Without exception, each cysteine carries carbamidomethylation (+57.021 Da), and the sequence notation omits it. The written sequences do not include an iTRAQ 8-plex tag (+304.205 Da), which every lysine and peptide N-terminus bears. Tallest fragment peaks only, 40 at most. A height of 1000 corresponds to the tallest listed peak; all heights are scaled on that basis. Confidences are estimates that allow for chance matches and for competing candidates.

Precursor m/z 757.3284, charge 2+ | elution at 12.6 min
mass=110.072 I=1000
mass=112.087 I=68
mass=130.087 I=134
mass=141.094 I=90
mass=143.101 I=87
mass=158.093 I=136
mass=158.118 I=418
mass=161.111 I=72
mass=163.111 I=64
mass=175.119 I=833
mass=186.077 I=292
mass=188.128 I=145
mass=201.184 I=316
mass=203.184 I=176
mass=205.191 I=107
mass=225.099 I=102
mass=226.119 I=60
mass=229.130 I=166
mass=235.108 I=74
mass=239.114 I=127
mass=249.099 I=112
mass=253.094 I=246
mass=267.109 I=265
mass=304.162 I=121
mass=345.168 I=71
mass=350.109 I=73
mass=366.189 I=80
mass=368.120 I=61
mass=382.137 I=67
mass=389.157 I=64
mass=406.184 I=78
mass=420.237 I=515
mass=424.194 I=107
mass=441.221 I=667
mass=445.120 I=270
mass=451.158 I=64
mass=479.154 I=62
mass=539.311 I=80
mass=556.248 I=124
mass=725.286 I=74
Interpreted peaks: imm. H at 110.072; imm. R-NH3 at 112.087; y1-NH3 at 158.093; y1 at 175.119; int(DH-CO) at 225.099; int(HE-CO) at 239.114; int(HE-H2O) at 249.099; int(DH) at 253.094; int(HE) at 267.109; y2 at 304.162; int(DDH) at 368.120; int(DHE) at 382.137; b1 at 420.237; y3-NH3 at 424.194; y3 at 441.221; a2 at 539.311; y4 at 556.248
Best hit: DFM(+15.99)EDDHER
Reliability: near certain
PTMs: oxidation on M3 | Molecular formula: C55[13C]7H92N17[15N]O24S | Calculated monoisotopic mass: 1512.6458 Da | Mass error: -2.3 ppm | Share of listed intensity explained: 60% | Bonds covered: 5 of 8 | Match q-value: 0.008 | Protein match: E3 ubiquitin-protein ligase (Ubr2, A0A8I5YBG5) | Precursor neutral mass: 1512.642 Da

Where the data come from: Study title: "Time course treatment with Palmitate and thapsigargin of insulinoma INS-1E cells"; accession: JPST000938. Derived from Rattus rattus. Peptides were generated by digestion with trypsin. The peptide ions were fragmented by HCD; the mass spectrometer was LTQ Orbitrap Velos.